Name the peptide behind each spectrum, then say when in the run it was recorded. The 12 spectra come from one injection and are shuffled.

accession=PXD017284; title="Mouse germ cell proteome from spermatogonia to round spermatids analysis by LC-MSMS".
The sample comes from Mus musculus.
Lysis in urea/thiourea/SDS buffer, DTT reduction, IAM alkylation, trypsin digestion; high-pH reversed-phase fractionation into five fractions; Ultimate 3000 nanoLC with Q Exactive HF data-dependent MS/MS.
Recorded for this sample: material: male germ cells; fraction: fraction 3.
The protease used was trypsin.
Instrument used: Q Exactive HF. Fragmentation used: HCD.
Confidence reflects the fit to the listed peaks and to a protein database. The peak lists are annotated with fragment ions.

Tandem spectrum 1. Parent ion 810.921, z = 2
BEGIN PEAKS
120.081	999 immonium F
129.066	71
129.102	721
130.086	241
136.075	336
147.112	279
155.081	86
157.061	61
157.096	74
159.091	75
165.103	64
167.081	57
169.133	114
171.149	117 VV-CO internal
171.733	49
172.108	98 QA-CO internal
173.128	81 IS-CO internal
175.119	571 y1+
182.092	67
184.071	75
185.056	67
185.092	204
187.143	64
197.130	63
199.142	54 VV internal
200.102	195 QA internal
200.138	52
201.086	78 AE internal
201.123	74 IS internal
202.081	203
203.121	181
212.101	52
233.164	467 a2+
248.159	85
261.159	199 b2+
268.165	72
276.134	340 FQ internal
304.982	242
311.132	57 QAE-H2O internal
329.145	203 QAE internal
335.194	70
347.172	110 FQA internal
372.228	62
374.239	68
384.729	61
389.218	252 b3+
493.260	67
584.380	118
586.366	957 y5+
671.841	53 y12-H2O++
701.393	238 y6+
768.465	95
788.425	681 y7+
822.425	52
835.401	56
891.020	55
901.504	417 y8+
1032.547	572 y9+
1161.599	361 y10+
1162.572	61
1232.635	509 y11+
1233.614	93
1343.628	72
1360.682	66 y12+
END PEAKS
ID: IFQAEMISN(+0.98)NVVVR
Posterior probability: 95%
RT: 63.3 min

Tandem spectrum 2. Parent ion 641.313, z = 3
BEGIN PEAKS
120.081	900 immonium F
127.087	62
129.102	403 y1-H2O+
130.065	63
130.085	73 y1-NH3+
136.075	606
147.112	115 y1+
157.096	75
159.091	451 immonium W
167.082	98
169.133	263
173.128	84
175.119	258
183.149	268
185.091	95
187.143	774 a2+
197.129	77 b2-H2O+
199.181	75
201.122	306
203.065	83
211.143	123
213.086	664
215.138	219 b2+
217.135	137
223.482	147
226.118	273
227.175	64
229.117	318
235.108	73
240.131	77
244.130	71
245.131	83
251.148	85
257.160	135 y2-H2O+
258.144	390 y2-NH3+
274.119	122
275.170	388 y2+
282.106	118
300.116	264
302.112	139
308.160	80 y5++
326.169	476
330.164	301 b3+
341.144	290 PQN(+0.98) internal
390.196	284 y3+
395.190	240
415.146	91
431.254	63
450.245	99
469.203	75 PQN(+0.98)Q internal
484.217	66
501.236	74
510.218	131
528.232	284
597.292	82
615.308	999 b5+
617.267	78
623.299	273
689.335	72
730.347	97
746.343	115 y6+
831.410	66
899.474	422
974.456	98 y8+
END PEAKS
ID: TIDWVSFVEVMPQN(+0.98)QK
Posterior probability: 99%
RT: 82.8 min

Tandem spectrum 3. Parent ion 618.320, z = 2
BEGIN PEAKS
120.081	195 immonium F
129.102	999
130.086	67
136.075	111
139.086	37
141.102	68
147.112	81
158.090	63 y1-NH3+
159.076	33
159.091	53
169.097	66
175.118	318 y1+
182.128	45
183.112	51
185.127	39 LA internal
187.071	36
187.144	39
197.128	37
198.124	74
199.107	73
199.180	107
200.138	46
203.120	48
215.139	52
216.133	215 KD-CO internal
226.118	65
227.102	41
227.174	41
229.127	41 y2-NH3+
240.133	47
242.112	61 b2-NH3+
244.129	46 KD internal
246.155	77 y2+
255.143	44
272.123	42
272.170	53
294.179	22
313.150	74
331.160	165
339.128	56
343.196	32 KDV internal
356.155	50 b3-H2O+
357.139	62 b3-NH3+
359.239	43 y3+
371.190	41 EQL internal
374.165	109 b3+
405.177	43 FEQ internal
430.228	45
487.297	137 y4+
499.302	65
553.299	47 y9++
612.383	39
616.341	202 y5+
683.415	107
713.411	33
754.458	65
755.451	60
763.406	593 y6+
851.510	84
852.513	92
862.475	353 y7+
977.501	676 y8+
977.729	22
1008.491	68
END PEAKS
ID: (+43.01)-SKDVFEQLAR
Posterior probability: 90%
RT: 57.6 min

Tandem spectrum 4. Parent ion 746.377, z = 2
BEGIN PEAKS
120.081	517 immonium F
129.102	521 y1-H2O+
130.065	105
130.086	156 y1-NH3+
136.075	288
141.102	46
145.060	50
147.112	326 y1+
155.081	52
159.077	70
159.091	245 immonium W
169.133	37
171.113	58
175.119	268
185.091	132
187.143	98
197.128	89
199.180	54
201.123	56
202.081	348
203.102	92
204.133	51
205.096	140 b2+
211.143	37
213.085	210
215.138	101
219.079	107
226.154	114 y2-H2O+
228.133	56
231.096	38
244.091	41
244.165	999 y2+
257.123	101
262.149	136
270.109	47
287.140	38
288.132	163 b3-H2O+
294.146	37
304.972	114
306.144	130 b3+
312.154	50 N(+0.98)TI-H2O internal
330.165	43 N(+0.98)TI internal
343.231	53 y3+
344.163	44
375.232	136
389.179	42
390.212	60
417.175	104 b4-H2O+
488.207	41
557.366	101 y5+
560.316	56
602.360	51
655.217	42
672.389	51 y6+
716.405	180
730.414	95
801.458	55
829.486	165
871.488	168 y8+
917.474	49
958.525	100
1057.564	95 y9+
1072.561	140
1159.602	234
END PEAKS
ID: FGTEWAQN(+0.98)TIVPK
Posterior probability: 99%
RT: 62.1 min

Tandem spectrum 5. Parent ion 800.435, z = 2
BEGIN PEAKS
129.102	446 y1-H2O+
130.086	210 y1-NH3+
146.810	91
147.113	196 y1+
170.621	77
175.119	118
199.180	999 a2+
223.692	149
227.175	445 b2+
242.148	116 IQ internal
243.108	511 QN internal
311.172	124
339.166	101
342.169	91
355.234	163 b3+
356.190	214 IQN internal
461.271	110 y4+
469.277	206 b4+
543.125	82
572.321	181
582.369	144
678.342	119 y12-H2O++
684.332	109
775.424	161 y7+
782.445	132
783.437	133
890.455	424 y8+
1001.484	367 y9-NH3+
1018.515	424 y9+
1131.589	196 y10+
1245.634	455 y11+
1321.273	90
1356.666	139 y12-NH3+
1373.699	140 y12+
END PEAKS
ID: LIQNIQN(+0.98)GKENSIK
Posterior probability: 98%
RT: 29.2 min

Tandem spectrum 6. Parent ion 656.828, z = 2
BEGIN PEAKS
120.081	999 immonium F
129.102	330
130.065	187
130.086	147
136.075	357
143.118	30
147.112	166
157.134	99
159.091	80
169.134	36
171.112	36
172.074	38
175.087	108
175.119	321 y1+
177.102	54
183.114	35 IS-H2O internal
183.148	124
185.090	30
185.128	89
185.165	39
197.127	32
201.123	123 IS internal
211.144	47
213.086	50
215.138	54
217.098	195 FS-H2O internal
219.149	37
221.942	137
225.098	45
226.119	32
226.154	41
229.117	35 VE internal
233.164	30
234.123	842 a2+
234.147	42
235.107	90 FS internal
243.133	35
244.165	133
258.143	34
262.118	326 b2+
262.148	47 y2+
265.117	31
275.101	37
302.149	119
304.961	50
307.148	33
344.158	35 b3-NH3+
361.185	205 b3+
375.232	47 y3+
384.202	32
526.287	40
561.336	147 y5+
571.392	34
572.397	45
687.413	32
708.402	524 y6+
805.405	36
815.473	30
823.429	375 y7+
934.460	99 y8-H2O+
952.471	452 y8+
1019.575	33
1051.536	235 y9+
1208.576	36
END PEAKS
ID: NFVEN(+0.98)FSVISR
Posterior probability: 99%
RT: 70.5 min

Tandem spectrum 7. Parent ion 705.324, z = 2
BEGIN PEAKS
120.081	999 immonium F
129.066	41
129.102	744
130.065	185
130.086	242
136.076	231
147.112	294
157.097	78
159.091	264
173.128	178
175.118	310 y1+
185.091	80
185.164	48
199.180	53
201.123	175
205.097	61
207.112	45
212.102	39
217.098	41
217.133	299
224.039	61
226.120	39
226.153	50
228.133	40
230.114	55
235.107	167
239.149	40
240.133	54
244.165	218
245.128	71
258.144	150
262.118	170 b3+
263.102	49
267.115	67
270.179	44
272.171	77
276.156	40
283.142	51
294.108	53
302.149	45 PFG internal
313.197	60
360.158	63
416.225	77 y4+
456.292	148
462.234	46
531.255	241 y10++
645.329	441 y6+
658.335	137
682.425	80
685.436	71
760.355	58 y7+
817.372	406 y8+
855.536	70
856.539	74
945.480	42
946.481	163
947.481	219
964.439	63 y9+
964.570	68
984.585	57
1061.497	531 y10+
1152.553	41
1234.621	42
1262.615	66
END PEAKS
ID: GGFSPFGN(+0.98)TQGPSR
Posterior probability: 99%
RT: 51.5 min

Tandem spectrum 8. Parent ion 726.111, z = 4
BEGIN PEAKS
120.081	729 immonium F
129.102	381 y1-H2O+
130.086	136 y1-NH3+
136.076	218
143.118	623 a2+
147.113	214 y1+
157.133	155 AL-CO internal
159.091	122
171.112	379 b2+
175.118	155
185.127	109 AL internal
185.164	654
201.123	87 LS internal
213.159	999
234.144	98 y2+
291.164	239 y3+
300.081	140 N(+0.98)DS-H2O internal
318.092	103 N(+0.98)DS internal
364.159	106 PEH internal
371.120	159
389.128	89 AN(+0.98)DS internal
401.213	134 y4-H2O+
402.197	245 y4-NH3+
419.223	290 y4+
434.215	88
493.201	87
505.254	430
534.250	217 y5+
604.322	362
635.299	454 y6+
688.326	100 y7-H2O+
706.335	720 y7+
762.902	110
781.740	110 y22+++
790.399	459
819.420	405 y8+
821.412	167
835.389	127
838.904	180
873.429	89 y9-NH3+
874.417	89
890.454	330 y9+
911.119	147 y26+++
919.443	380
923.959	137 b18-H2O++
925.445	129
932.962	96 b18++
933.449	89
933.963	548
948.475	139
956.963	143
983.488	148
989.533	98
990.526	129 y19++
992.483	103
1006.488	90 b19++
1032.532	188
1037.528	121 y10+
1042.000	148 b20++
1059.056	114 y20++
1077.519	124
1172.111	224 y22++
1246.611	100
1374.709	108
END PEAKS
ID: VAN(+0.98)DSAPEHALRPGFLSTFALATDQGSK
Posterior probability: 90%
RT: 75.8 min

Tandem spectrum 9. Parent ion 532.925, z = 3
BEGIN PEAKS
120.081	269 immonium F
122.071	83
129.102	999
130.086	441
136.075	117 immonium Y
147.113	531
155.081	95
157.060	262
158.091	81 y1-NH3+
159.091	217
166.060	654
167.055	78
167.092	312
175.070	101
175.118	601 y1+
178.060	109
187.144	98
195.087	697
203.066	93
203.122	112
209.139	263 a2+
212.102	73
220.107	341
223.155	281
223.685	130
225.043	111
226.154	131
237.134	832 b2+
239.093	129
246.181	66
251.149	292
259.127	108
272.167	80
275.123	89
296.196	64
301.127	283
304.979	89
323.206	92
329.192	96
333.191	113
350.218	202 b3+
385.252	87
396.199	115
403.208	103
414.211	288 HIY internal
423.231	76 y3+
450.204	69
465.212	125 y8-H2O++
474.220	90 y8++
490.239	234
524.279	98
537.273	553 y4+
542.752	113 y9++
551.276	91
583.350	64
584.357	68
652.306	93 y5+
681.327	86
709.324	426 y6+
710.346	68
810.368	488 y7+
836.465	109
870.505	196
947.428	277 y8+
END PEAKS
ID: VHIYHHTGN(+0.98)NTFR
Posterior probability: 95%
RT: 20.6 min

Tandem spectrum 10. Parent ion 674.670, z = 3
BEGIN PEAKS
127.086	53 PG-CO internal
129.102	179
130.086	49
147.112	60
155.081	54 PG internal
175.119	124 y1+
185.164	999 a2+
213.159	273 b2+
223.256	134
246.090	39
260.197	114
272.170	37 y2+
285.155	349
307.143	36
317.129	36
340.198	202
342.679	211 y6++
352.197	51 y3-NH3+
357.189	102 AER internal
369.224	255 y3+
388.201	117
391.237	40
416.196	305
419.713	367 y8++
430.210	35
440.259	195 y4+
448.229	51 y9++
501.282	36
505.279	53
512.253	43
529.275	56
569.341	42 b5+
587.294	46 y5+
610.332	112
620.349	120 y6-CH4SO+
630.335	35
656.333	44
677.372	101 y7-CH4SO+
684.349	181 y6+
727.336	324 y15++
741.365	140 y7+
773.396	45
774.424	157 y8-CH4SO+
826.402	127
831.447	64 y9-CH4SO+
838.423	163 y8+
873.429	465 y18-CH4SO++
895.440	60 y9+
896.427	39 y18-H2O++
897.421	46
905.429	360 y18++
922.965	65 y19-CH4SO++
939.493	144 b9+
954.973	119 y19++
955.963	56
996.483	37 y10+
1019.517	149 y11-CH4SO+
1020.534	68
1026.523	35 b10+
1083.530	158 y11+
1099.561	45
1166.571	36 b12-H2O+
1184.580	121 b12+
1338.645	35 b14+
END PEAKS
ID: IVAERPGTN(+0.98)STGPGPM(+15.99)APPR
Posterior probability: 95%
RT: 28.3 min

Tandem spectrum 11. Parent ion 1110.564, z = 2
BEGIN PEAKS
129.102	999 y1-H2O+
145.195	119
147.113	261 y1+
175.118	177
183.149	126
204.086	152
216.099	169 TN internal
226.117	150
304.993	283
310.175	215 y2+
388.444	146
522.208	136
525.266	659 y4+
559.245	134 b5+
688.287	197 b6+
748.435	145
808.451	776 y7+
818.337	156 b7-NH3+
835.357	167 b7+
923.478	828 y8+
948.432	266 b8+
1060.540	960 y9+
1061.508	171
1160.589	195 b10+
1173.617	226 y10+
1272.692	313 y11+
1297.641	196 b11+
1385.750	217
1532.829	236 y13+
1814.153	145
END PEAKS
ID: SDKNNEFIVIHN(+0.98)GIITNYK
Posterior probability: 99%
RT: 62.9 min

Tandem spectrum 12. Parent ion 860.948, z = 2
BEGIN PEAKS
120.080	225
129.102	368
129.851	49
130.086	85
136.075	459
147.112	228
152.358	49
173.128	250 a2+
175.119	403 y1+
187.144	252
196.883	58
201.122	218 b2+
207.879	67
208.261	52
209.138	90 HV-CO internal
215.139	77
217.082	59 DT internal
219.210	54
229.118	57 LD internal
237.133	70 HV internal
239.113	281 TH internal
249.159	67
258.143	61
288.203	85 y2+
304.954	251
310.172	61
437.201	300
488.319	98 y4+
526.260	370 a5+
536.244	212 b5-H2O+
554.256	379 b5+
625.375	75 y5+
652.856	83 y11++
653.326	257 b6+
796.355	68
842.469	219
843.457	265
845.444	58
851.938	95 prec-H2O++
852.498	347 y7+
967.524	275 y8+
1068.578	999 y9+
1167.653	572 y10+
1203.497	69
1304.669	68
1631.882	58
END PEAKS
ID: SLDTHVTN(+0.98)NLHSIIR
Posterior probability: 95%
RT: 54.5 min